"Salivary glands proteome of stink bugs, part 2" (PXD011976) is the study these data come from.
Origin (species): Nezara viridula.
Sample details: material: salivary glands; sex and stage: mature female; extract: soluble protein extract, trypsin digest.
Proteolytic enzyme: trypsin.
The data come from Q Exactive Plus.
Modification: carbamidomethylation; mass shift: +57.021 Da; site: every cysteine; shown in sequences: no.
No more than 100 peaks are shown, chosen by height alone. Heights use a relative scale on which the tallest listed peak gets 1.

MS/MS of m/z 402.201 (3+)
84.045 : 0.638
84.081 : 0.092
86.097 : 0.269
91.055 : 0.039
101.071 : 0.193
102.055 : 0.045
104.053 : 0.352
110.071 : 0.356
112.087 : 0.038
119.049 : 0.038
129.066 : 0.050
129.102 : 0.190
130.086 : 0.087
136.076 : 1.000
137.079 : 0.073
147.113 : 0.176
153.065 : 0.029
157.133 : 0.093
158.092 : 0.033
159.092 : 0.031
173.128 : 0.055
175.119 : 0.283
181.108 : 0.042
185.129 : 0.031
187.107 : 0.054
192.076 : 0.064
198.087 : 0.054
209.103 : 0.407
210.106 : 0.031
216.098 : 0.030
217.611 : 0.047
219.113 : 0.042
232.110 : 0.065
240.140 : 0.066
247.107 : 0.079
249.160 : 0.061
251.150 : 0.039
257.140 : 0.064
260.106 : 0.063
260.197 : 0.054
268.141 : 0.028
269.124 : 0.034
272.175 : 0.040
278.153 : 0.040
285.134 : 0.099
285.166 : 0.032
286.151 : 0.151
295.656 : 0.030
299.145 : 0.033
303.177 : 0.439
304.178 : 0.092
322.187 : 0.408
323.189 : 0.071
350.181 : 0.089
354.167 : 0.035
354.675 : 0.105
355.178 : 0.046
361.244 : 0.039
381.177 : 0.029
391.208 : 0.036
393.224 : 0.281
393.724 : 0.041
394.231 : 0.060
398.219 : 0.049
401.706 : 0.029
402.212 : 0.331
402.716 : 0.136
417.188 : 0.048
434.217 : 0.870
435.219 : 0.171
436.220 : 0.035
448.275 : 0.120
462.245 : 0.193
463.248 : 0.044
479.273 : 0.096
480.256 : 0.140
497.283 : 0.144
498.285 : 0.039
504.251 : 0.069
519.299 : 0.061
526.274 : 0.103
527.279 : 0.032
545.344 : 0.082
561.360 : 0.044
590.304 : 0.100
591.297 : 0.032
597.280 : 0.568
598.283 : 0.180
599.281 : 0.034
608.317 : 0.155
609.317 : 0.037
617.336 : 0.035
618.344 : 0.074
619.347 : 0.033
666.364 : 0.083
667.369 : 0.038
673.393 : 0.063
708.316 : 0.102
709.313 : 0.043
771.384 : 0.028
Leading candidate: AHLASQYMQR
Chance of being right: 0.99
Formula: C51H81N17O15S | Theoretical neutral mass: 1203.5819 Da | Matched intensity: 70% | From protein: Polyadenylate-binding protein (NEZAVI_LOCUS14044, A0A9P0HQM8) | Location: 380-389
Ion assignments: 84.045 (imm Q-NH3); 86.097 (imm L/I); 101.071 (imm Q); 104.053 (imm M); 110.071 (imm H); 112.087 (imm R-NH3); 136.076 (imm Y); 137.079 (imm Y isotope); 157.133 (int. LA-CO); 158.092 (y1-NH3); 175.119 (y1); 181.108 (a2); 185.129 (int. LA); 198.087 (int. SQ-H2O); 209.103 (b2); 210.106 (b2 isotope); 216.098 (int. SQ); 217.611 (y3++); 232.110 (int. MQ-CO); 251.150 (int. HL); 260.106 (int. MQ); 285.166 (y2-H2O); 286.151 (y2-NH3); 295.656 (b6-H2O++); 299.145 (y4++); 303.177 (y2); 304.178 (y2 isotope); 322.187 (b3); 323.189 (b3 isotope); 393.224 (b4); 394.231 (b4 isotope); 417.188 (y3-NH3); 434.217 (y3); 435.219 (y3 isotope); 436.220 (y3 2nd isotope); 462.245 (b5-H2O); 463.248 (b5-H2O isotope); 480.256 (b5); 590.304 (b6-H2O); 597.280 (y4); 598.283 (y4 isotope); 599.281 (y4 2nd isotope); 608.317 (b6); 609.317 (b6 isotope); 708.316 (y5-NH3); 709.313 (y5-NH3 isotope); 771.384 (b7)